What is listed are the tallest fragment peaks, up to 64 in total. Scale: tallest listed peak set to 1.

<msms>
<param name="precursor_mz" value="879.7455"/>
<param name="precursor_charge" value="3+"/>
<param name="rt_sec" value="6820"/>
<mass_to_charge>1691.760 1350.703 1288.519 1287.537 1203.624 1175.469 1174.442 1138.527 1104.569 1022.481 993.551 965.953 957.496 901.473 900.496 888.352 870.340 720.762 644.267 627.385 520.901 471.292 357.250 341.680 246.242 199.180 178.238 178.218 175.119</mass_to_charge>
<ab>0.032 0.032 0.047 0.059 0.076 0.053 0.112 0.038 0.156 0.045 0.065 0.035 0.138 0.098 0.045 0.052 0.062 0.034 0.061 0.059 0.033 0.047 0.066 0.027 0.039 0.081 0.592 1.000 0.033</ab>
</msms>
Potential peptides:
* DSHSC(cam)TTVGDNLFVFGGTDGVNPLK [90%]
Mods: carbamidomethylation on C5; Molecular formula: C113H173N31O40S; Calculated mass: 2636.2177 Da; Error: -1.1 ppm; Bonds covered: 8 of 24; Neutral mass: 2636.215 Da; Order not fixed by the main ion series: D1-V8, G9-N11, F13-V14, G16-D19, G20-V21, P23-K25
Explained peaks: {"357.250": "y3", "471.292": "y4", "627.385": "y6", "644.267": "b12++", "870.340": "b8-H2O", "888.352": "b8", "957.496": "y10", "1104.569": "y11", "1174.442": "b11", "1287.537": "b12", "1350.703": "y13"}

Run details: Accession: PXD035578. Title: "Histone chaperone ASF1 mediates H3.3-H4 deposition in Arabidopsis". The biological source of the sample is Arabidopsis thaliana. Sample details: strain: Col-0; method: IP-MS, 140 min gradient, Orbitrap. The protein sample was treated with trypsin for digestion. Fragmentation = HCD.